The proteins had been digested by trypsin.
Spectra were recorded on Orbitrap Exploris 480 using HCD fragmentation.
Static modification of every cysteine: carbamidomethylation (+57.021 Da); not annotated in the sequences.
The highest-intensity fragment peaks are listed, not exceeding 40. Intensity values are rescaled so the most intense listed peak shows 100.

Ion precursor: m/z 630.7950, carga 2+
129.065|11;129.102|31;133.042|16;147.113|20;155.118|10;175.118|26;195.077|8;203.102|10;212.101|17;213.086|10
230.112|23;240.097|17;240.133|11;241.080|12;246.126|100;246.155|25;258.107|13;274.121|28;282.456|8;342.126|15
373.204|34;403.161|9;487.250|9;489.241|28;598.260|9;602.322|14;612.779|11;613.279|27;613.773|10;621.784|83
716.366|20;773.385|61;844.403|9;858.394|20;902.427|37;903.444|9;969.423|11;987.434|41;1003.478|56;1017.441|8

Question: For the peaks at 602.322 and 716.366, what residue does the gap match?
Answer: They sit 114.044 apart, and that matches asparagine (N) (residue mass 114.043).

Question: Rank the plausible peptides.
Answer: QETEGNINEAR
Estimated probability: 99%

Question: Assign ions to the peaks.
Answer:
175.118: y1
230.112: a2
240.097: b2-H2O
241.080: b2-NH3
246.155: y2
258.107: b2
342.126: b3-NH3
489.241: y4
602.322: y5
621.784: parent-H2O²⁺
716.366: y6
773.385: y7
902.427: y8
1003.478: y9